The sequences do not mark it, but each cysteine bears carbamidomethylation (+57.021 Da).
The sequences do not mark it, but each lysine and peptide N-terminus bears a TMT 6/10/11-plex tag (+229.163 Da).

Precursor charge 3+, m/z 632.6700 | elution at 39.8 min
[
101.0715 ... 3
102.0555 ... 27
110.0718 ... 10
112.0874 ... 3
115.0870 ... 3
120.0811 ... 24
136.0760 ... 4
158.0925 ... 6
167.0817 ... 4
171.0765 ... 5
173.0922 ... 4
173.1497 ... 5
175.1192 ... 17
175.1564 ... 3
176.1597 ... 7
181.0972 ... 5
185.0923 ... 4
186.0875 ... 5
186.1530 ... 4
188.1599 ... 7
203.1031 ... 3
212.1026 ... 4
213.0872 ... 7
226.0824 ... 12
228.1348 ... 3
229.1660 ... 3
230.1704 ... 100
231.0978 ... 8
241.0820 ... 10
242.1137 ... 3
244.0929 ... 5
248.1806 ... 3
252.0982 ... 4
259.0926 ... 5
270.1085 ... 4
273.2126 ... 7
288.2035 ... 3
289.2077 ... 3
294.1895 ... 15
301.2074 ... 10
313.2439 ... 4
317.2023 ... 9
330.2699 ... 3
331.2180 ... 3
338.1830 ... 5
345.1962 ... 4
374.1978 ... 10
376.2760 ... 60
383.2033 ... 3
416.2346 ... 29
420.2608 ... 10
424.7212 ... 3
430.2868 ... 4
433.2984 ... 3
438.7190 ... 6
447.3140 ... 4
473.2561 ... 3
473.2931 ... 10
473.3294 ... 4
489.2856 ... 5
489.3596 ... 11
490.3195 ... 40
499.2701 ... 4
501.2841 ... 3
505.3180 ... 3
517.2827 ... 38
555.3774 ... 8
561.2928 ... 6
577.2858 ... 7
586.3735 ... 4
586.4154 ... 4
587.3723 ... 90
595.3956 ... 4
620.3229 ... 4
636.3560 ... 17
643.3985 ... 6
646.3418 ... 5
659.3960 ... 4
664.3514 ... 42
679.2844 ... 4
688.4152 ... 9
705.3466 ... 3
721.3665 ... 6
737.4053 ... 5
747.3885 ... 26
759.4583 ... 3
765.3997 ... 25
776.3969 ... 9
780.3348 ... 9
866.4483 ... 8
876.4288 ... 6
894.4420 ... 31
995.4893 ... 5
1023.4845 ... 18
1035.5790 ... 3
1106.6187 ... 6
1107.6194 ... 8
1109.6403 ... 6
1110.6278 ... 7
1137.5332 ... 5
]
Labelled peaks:
  376.2760 y(1) +K
  490.3195 y(2) +N
  587.3723 y(3) +P
  294.1895 y(3)²⁺
  688.4152 y(4) +T
  759.4583 y(5) +A
  301.2074 b(1) +A
  416.2346 b(2) +D
  517.2827 b(3) +T
  664.3514 b(4) +F
  765.3997 b(5) +T
  894.4420 b(6) +E
  1023.4845 b(7) +E
  1137.5332 b(8) +N
  473.2931 y(2)-NH3
  499.2701 b(3)-H2O
  646.3418 b(4)-H2O
  747.3885 b(5)-H2O
  876.4288 b(6)-H2O
  273.2126 a(1)
  489.2856 a(3)
  636.3560 a(4)
  737.4053 a(5)
  866.4483 a(6)
  995.4893 a(7)
  158.0925 internal NA-CO
  173.0922 internal AT
  186.0875 internal NA
  203.1031 internal TE-CO
  212.1026 internal PN
  213.0872 internal TE-H2O
  226.0824 internal EN-H2O
  231.0978 internal TE
  241.0820 internal EE-H2O
  244.0929 internal EN
  259.0926 internal EE
  102.0555 imm. E
  120.0811 imm. F
  230.1704 tag ion
First choice: ADTFTEENATPNK (high)
Modified residues: only the fixed ones | Molecular formula: C76[13C]8H132N18[15N]2O29 | Theoretical neutral mass: 1894.9678 Da | Precursor mass error: +10.7 ppm | Share of listed intensity explained: 70% | Bonds covered: 12 of 12 | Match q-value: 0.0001 | Neutral mass: 1894.988 Da

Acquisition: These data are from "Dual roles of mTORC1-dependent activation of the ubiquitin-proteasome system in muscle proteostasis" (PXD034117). The sample is from Mus musculus. Conditions of this sample: material: skeletal muscle. Enzyme: trypsin. The instrument was Q Exactive HF.